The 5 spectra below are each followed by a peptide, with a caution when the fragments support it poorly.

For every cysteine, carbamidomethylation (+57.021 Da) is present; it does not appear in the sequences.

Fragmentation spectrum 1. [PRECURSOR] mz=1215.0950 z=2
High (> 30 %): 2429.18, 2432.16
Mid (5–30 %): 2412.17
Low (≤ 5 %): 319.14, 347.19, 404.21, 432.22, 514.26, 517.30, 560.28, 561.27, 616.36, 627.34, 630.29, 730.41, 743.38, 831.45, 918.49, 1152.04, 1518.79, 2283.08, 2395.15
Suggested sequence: NGFIQSLKDDPSQSAN(-17.03)VLGEAQK 0.15 or NGFIQSLKDDPSQ(-17.03)SANVLGEAQK 0.10
Peak identities for the leading candidate:
m/z 2429.18: parent
m/z 560.28: b5
m/z 630.29: b6-17
m/z 743.38: b7-17
m/z 319.14: b3
m/z 514.26: y5-18
m/z 627.34: y6-18
m/z 2283.08: b22
m/z 432.22: b4

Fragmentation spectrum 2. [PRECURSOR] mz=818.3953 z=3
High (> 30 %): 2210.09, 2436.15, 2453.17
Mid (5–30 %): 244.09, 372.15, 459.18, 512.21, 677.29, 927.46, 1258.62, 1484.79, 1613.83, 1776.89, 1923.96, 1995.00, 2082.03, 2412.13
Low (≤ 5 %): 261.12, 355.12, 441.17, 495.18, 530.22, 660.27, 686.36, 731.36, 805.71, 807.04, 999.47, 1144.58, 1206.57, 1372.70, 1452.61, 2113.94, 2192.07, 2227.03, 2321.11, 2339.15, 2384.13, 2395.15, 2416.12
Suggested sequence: DQQSAFYE(+14.02)ILNMPNLNEEQR 0.20 or DQQSAFYEILNMPNLNE(+14.02)EQR 0.05 or DQQSAFYEILNMPNLNEE(+14.02)QR 0.05
Peak identities for the leading candidate:
m/z 2210.09: y18
m/z 2082.03: y17
m/z 1923.96: y15
m/z 1776.89: y14
m/z 1995.00: y16
m/z 512.21: b5-18
m/z 372.15: b3
m/z 677.29: b6
m/z 244.09: b2
m/z 459.18: b4
m/z 530.22: b5
m/z 355.12: b3-17
m/z 441.17: b4-18
m/z 660.27: b6-17
m/z 999.47: y8
m/z 2321.11: y19-17
m/z 2192.07: y18-18

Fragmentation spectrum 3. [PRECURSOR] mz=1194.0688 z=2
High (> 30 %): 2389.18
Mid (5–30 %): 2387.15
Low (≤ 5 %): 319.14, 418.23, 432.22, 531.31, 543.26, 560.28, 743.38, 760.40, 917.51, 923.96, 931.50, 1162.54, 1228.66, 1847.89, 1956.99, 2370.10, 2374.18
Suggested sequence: not identified

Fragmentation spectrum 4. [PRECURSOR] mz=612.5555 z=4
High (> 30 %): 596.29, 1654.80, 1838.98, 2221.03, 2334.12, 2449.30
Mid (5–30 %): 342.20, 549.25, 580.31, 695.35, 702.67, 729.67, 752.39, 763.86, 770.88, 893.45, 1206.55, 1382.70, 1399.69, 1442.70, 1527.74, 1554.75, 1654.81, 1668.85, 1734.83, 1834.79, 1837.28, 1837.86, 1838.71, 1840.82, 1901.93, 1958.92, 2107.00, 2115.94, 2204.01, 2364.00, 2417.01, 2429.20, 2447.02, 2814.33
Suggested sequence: no reliable match

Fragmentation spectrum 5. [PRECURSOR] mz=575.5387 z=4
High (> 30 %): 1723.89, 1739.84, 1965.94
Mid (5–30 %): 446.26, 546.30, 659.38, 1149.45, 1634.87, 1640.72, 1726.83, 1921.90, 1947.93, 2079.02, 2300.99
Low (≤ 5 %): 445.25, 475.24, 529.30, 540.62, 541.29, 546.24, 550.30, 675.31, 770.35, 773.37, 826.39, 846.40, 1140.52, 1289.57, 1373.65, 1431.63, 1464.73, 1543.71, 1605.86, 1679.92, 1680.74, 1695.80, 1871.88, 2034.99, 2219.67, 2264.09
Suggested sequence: unassigned

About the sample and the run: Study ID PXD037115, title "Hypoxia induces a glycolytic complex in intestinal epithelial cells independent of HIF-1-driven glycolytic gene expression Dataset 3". The sample was obtained from Homo sapiens. The peptides come from proteins digested with trypsin. Recorded on Q Exactive. Fragment m/z values are singly charged equivalents where a charge could be assigned, and as recorded otherwise.